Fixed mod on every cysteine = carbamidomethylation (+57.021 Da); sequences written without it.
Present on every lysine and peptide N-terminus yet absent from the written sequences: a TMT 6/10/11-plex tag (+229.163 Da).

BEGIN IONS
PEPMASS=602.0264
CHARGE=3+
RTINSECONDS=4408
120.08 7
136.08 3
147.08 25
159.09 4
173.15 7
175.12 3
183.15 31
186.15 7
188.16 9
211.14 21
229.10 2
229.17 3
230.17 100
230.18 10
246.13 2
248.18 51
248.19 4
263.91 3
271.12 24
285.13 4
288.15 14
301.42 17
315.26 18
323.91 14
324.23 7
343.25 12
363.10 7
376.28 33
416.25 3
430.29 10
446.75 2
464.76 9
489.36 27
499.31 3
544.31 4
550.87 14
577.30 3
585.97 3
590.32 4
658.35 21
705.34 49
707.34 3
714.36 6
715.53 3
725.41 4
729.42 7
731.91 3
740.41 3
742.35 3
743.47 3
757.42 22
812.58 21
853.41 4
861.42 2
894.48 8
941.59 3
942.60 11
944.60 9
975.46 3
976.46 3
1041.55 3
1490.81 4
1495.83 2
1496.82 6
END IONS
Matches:
1. LSCDMRPLILK | high, 99%
Modifications: only the fixed ones
Error: +3.2 ppm
Intensity explained: 44%
Bonds covered: 8 of 10
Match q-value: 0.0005
Protein: Focadhesin (Focad, A2AKG8)
Order taken from the database: M5-R6
Annotated peaks: whole tag 230.17, a1 315.26, int PLI 324.23, b1 343.25, int SCD 363.10, y1 376.28, b2 430.29, y2 489.36, b3 590.32, b9²⁺ 658.35, b4 705.34, y4 715.53, y5 812.58, b6-NH3 975.46, b6-NH3 iso1 976.46

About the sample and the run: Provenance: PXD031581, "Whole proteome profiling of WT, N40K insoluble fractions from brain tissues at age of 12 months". The sample analysed here came from Mus musculus. Experimental condition: run type: fraction series; material: hippocampus; time: 12 months of age; extract: RIPA-insoluble fraction (8 M urea, 2% SDS); tmt mix: wild type and N40K transgenic; fraction: 33. Enzymatic digestion was performed using trypsin. These are HCD spectra acquired on Q Exactive HF.